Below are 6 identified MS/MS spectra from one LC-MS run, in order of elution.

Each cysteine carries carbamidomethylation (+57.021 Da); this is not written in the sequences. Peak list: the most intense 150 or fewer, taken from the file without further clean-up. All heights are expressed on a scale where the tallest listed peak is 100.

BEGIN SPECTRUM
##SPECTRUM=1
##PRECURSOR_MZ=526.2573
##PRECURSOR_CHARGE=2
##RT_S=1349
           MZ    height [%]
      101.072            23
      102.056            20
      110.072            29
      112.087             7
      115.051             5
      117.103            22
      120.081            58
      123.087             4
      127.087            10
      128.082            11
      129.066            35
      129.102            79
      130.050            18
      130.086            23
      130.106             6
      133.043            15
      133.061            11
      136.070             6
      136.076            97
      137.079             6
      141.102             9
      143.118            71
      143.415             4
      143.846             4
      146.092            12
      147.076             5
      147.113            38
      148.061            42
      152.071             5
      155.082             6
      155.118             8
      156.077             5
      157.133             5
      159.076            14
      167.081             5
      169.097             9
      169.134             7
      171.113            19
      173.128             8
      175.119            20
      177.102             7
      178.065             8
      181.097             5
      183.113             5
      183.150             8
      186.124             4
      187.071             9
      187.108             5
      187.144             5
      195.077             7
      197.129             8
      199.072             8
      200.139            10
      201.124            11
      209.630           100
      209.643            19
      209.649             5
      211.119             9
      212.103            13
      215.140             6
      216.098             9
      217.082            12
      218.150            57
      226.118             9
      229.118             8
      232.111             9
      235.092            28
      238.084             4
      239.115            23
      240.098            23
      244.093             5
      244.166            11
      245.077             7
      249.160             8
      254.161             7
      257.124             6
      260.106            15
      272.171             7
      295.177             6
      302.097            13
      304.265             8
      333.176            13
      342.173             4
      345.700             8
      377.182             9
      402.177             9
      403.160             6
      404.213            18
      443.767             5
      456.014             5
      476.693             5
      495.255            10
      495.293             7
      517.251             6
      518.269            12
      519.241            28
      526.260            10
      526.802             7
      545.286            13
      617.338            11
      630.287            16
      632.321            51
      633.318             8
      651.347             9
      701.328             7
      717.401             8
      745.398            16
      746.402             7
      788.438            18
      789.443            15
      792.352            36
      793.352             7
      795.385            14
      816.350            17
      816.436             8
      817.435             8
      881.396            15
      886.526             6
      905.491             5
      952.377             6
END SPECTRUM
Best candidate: QQYLDADAK, confident
Calculated mass: 1050.4982 Da
Peaks accounted for: a1 at 101.072, y1-H2O at 129.102, y1-NH3 at 130.086, y1-H2O M+1 at 130.106, immonium Y at 136.076, immonium Y M+1 at 137.079, y1 at 147.113, y2-H2O at 200.139, y2-NH3 at 201.124, y2 at 218.150, b2-H2O at 239.115, b2-NH3 at 240.098, b2 at 257.124, internal DAD at 302.097, y3 at 333.176, b3-H2O at 402.177, b3-NH3 at 403.160, y4 at 404.213, precursor-H2O(2+) at 517.251, y5 at 519.241, precursor(2+) at 526.260, b5-H2O at 630.287, y6 at 632.321, b6-H2O at 701.328, y7 at 795.385, b7-H2O at 816.350

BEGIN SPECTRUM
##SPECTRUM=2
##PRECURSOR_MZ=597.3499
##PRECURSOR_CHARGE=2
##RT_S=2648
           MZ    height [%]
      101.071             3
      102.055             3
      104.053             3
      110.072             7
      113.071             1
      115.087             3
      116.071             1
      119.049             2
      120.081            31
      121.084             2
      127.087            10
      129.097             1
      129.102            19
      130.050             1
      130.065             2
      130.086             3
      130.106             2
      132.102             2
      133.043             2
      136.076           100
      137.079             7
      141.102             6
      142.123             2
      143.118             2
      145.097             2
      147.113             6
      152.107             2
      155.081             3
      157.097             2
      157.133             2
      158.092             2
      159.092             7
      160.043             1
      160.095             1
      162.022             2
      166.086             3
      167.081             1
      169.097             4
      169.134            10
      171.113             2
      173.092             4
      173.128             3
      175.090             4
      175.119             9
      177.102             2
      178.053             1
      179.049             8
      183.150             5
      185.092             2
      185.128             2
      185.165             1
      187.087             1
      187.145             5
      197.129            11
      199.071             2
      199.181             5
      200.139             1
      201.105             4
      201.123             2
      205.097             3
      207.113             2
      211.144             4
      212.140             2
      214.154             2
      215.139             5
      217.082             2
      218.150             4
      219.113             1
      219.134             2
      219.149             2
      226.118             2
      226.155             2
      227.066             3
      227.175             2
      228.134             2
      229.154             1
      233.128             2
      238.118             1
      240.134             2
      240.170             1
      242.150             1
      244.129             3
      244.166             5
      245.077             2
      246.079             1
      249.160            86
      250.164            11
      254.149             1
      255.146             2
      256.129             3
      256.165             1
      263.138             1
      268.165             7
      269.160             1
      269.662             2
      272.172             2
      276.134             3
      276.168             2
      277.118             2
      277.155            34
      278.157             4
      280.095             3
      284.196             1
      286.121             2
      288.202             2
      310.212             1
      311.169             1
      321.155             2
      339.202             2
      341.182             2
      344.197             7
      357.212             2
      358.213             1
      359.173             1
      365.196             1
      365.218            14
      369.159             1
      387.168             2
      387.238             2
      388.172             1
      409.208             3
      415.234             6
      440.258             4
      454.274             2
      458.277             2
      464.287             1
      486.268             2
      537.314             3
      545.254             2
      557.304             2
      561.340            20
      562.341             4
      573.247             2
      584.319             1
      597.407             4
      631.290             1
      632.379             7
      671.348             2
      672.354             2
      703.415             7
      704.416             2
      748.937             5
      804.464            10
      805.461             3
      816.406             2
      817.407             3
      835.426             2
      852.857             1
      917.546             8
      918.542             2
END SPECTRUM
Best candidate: YLLTAAPVFAK, confident
Calculated mass: 1192.6856 Da
Peaks accounted for: immonium F at 120.081, immonium F M+1 at 121.084, y1-H2O at 129.102, y1-NH3 at 130.086, immonium Y at 136.076, immonium Y M+1 at 137.079, internal AP-CO at 141.102, internal TA-CO at 145.097, y1 at 147.113, internal TA-H2O at 155.081, internal AP at 169.097, internal PV-CO at 169.134, internal TA at 173.092, internal LT-CO at 187.145, internal PV at 197.129, internal LL-CO at 199.181, y2-H2O at 200.139, y2-NH3 at 201.123, internal LT at 215.139, y2 at 218.150, internal FA at 219.113, internal TAA-H2O at 226.118, internal LL at 227.175, internal AAP at 240.134, internal TAA at 244.129, a2 at 249.160, a2 M+1 at 250.164, internal APV at 268.165, b2 at 277.155, b2 M+1 at 278.157, internal AAPV at 339.202, internal TAAP at 341.182, internal PVF at 344.197, internal LTAA at 357.212, y3 at 365.218, internal APVF at 415.234, y4 at 464.287, y5 at 561.340, y5 M+1 at 562.341, y6 at 632.379, y7 at 703.415, y7 M+1 at 704.416, y8 at 804.464, y8 M+1 at 805.461, y9 at 917.546, y9 M+1 at 918.542

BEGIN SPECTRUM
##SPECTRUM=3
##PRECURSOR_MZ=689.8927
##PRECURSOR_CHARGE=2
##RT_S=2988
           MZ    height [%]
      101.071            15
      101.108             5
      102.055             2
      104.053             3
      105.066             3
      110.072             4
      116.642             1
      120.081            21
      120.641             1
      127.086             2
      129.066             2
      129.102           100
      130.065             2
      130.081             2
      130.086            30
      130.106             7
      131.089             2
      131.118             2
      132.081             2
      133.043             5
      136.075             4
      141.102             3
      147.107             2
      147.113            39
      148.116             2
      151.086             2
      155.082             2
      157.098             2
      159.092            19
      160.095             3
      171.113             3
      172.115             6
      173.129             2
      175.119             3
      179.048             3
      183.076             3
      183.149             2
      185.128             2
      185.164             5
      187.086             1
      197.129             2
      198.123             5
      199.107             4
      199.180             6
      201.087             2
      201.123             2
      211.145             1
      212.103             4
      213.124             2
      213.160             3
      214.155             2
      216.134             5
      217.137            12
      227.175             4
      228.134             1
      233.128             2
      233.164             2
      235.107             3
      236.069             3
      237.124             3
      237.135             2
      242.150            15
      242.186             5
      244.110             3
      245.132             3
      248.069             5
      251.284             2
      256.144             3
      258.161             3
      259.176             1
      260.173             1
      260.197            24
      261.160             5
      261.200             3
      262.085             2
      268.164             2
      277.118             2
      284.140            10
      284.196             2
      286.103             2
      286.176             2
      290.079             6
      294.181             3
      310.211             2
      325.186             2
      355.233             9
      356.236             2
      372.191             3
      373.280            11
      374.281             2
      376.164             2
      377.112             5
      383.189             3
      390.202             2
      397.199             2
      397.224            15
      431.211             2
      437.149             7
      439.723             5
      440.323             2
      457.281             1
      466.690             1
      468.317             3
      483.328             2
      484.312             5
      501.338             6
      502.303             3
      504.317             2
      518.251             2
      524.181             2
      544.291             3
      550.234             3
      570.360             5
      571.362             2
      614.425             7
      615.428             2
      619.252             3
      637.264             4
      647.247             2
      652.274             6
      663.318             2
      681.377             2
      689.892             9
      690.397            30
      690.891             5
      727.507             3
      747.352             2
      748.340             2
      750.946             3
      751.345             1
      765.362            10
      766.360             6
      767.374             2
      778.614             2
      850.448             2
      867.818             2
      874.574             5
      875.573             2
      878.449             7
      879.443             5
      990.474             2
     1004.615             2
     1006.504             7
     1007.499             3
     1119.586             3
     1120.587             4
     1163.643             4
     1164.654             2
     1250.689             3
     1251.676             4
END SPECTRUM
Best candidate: KSCEFLLQLLK, confident
Calculated mass: 1377.7690 Da
Peaks accounted for: immonium Q at 101.071, a1 at 101.108, immonium E at 102.055, immonium F at 120.081, y1-H2O at 129.102, y1-NH3 at 130.086, y1-NH3 M+1 at 131.089, immonium C(cam) at 133.043, y1 at 147.113, y1 M+1 at 148.116, b2-H2O at 198.123, b2-NH3 at 199.107, b2 at 216.134, y2-H2O at 242.186, y2 at 260.197, y2 M+1 at 261.200, internal LLQ at 355.233, internal LLQ M+1 at 356.236, internal EFL-H2O at 372.191, y3 at 373.280, y3 M+1 at 374.281, b3 at 376.164, internal SCE at 377.112, b6(2+) at 383.189, internal EFL at 390.202, b7-NH3(2+) at 431.211, internal CEF at 437.149, b7(2+) at 439.723, internal LLQL at 468.317, y4-H2O at 483.328, y4-NH3 at 484.312, y4 at 501.338, internal FLLQ at 502.303, internal SCEF at 524.181, internal CEFL at 550.234, y5 at 614.425, y5 M+1 at 615.428, b5 at 652.274, precursor-NH3(2+) at 681.377, precursor(2+) at 689.892, y6 at 727.507, b6-H2O at 747.352, b6-NH3 at 748.340, b6 at 765.362, b6 M+1 at 766.360, a7 at 850.448, y7 at 874.574, y7 M+1 at 875.573, b7 at 878.449, b8 at 1006.504, b8 M+1 at 1007.499, b9 at 1119.586, b9 M+1 at 1120.587, y9 at 1163.643, y9 M+1 at 1164.654, y10 at 1250.689

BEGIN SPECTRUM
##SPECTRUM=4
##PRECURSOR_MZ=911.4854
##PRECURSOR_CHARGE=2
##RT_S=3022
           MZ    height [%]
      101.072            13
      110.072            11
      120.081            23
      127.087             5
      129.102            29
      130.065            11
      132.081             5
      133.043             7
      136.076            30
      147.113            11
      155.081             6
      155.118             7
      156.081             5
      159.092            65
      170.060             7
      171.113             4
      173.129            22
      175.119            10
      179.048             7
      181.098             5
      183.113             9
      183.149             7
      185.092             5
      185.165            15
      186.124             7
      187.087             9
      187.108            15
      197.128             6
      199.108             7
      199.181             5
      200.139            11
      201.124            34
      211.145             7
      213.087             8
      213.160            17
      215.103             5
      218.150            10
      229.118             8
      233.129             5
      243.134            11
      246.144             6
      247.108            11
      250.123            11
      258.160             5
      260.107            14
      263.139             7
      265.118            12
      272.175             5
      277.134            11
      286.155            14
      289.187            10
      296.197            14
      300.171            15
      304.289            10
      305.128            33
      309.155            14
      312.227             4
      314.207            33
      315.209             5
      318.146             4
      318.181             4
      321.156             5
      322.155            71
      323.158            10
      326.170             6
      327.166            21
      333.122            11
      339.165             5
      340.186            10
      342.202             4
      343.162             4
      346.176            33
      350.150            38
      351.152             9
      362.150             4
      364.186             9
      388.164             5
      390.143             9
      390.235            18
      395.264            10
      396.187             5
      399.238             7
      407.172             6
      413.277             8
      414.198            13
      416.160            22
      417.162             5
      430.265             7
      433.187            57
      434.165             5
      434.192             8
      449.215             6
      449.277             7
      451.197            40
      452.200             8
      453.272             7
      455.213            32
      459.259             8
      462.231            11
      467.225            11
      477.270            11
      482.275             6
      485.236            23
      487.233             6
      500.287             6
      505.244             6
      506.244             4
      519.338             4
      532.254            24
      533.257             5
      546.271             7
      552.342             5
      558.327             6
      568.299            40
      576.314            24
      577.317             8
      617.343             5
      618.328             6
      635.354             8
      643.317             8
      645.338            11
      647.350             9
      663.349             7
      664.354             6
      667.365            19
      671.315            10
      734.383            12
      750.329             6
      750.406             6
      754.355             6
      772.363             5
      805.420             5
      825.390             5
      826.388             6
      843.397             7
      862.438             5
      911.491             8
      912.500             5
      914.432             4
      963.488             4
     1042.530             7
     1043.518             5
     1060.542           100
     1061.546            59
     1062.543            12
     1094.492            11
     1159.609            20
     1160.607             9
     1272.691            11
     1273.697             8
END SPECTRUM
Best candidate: WYTVLVPTQSAWTAAK, fairly confident
Calculated mass: 1820.9461 Da; Protein: FAS1 domain-containing protein (A0A1I8JED0)
Peaks accounted for: immonium Q at 101.072, y1-H2O at 129.102, immonium Y at 136.076, y1 at 147.113, immonium W at 159.092, y2-H2O at 200.139, y2-NH3 at 201.124, y2 at 218.150, y3 at 289.187, internal TVL-H2O at 296.197, internal PTQ-H2O at 309.155, internal VLV at 312.227, internal TVL at 314.207, internal TVL M+1 at 315.209, a2 at 322.155, a2 M+1 at 323.158, internal PTQ at 327.166, internal YTV-H2O at 346.176, b2 at 350.150, b2 M+1 at 351.152, internal YTV at 364.186, y4 at 390.235, internal TVLV at 413.277, internal PTQS at 414.198, b3-H2O at 433.187, b3-H2O M+1 at 434.192, b3 at 451.197, b3 M+1 at 452.200, internal YTVL at 477.270, internal PTQSA at 485.236, b4-H2O at 532.254, b4-H2O M+1 at 533.257, y5 at 576.314, y5 M+1 at 577.317, a5 at 635.354, b5-H2O at 645.338, y6 at 647.350, b5 at 663.349, b5 M+1 at 664.354, internal PTQSAW at 671.315, y7 at 734.383, y8 at 862.438, y9 at 963.488, y10-H2O at 1042.530, y10-NH3 at 1043.518, y10 at 1060.542, y10 M+1 at 1061.546, y10 M+2 at 1062.543, y11 at 1159.609, y11 M+1 at 1160.607, y12 at 1272.691, y12 M+1 at 1273.697

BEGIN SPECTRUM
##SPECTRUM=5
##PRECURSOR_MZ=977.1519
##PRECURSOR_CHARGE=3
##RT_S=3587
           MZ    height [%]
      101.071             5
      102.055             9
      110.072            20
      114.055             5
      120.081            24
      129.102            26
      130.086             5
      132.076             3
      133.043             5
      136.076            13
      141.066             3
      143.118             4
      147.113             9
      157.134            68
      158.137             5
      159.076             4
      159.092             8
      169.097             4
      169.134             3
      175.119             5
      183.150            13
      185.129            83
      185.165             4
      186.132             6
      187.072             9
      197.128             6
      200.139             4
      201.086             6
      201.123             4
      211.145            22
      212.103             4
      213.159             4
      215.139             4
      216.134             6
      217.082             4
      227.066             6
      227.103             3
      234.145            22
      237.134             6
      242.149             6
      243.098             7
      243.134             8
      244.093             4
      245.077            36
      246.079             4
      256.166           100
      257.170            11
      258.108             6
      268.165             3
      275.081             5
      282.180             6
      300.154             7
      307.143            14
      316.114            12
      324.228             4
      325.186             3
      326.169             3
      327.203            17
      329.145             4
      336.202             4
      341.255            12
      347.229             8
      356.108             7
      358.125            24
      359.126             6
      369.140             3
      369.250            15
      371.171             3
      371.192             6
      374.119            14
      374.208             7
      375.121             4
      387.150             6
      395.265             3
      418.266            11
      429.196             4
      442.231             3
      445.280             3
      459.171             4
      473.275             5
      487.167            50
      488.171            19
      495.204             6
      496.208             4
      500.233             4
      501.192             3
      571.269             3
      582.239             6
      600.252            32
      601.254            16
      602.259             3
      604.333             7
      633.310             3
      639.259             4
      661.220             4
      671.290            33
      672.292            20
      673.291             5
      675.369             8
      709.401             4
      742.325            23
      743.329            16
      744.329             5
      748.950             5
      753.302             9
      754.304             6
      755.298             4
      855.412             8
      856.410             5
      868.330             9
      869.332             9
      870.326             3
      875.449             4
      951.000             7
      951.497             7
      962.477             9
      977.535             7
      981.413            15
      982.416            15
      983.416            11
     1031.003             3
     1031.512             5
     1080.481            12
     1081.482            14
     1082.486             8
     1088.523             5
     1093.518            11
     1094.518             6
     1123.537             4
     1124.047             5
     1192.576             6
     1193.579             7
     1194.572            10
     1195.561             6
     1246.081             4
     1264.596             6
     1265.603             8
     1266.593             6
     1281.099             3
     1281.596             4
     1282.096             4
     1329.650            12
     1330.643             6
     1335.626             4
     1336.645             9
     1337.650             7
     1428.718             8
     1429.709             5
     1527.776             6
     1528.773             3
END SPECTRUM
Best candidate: ALAIADEANCPLYVVHVMSAEAGEAISK, confident
Calculated mass: 2928.4361 Da
Peaks accounted for: immonium E at 102.055, immonium H at 110.072, y1-H2O at 129.102, y1-NH3 at 130.086, immonium C(cam) at 133.043, immonium Y at 136.076, y1 at 147.113, a2 at 157.134, a2 M+1 at 158.137, b2 at 185.129, b2 M+1 at 186.132, y4-NH3(2+) at 201.123, y2-H2O at 216.134, y2 at 234.145, b3 at 256.166, b3 M+1 at 257.170, internal EAG at 258.108, internal IAD at 300.154, internal ADE at 316.114, internal AEAG at 329.145, internal VVH at 336.202, a4 at 341.255, y3 at 347.229, b4 at 369.250, internal AIAD at 371.192, internal PLY at 374.208, internal ADEA at 387.150, y4 at 418.266, internal IADE at 429.196, internal PLYV at 473.275, y6 at 604.333, y7 at 675.369, internal PLYVVH at 709.401, y9 at 875.449, y18(2+) at 951.000, y18(2+) M+1 at 951.497, y10 at 962.477, y19(2+) at 1031.003, y19(2+) M+1 at 1031.512, y11 at 1093.518, y11 M+1 at 1094.518, y24(2+) at 1281.099, y24(2+) M+1 at 1281.596, y24(2+) M+2 at 1282.096, y13 at 1329.650, y13 M+1 at 1330.643, y14 at 1428.718, y15 at 1527.776, y15 M+1 at 1528.773

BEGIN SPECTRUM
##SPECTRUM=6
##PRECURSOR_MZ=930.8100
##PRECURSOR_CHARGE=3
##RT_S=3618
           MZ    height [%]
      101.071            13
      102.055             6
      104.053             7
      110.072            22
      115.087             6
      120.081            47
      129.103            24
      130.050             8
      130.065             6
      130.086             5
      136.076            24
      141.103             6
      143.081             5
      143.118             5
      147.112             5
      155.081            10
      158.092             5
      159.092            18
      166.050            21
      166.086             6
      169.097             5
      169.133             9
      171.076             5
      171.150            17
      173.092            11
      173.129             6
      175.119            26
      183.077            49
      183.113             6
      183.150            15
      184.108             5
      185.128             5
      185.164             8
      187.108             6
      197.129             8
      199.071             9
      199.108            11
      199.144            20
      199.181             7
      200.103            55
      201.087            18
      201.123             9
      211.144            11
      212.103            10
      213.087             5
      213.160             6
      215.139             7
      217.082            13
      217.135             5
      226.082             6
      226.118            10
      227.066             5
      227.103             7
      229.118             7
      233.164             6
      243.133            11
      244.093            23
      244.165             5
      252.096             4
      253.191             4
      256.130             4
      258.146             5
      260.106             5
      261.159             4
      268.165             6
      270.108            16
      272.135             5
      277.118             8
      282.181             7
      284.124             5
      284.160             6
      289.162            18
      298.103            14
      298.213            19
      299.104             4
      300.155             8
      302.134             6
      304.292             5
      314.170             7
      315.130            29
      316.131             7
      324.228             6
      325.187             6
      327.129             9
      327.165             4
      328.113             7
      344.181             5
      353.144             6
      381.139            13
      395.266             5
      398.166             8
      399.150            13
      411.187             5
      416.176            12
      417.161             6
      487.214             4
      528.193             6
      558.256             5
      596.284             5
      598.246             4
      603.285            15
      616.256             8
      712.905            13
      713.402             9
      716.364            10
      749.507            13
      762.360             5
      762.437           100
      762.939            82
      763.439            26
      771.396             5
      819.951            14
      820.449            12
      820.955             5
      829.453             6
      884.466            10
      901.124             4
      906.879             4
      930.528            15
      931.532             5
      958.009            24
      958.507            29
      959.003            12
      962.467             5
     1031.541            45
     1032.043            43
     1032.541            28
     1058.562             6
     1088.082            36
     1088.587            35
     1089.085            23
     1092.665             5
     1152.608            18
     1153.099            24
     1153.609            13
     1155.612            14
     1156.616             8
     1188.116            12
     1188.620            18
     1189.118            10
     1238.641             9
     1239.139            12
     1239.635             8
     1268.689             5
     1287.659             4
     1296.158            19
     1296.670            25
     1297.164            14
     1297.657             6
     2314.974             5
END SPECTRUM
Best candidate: AQDTAELFFEDVRLPASALLGQENR, confident
Calculated mass: 2789.3984 Da
Peaks accounted for: immonium Q at 101.071, immonium E at 102.055, immonium F at 120.081, internal PA-CO at 141.103, internal TA-H2O at 155.081, y1-NH3 at 158.092, internal PA at 169.097, internal TA at 173.092, y1 at 175.119, b2-NH3 at 183.077, internal LP-CO at 183.150, internal AL at 185.128, internal DT-H2O at 199.071, b2 at 200.103, internal AE at 201.087, internal LP at 211.144, internal EL-CO at 215.139, internal DT at 217.082, internal LF-CO at 233.164, internal EL at 243.133, internal QD at 244.093, internal PAS at 256.130, internal LF at 261.159, y2-NH3 at 272.135, internal FE at 277.118, internal LPA at 282.181, internal TAE-H2O at 284.124, y2 at 289.162, b3-NH3 at 298.103, internal ALL at 298.213, b3-NH3 M+1 at 299.104, internal TAE at 302.134, internal AEL at 314.170, b3 at 315.130, b3 M+1 at 316.131, internal PASA at 327.165, b4-H2O at 398.166, b4-NH3 at 399.150, b4 at 416.176, internal DTAE at 417.161, b5 at 487.214, b6-H2O at 598.246, y5 at 603.285, b6 at 616.256, y13(2+) at 712.905, y13(2+) M+1 at 713.402, y6 at 716.364, y14(2+) at 762.437, y14(2+) M+1 at 762.939, y14(2+) M+2 at 763.439, y15(2+) at 819.951, y15(2+) M+1 at 820.449, y15(2+) M+2 at 820.955, y7 at 829.453, y16(2+) at 884.466, y17(2+) at 958.009, y17(2+) M+1 at 958.507, y17(2+) M+2 at 959.003, y18(2+) at 1031.541, y18(2+) M+1 at 1032.043, y18(2+) M+2 at 1032.541, y10 at 1058.562, y19(2+) at 1088.082, y19(2+) M+1 at 1088.587, y19(2+) M+2 at 1089.085, y20(2+) at 1152.608, y11 at 1155.612, y11 M+1 at 1156.616, y21(2+) at 1188.116, y21(2+) M+1 at 1188.620, y21(2+) M+2 at 1189.118, y22(2+) at 1238.641, y22(2+) M+1 at 1239.139, y22(2+) M+2 at 1239.635, y12 at 1268.689, y23-NH3(2+) at 1287.659, y23(2+) at 1296.158, y23(2+) M+1 at 1296.670, y23(2+) M+2 at 1297.164, y23(2+) M+3 at 1297.657

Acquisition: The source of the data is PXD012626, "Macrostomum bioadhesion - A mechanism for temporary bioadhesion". This sample is of Macrostomum lignano origin. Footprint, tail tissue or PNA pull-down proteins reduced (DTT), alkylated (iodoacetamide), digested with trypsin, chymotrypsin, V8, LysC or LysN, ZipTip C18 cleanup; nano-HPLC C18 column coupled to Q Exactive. Enzymatic digestion was performed using trypsin. The fragmentation method was HCD, and the measurements were made on Q Exactive.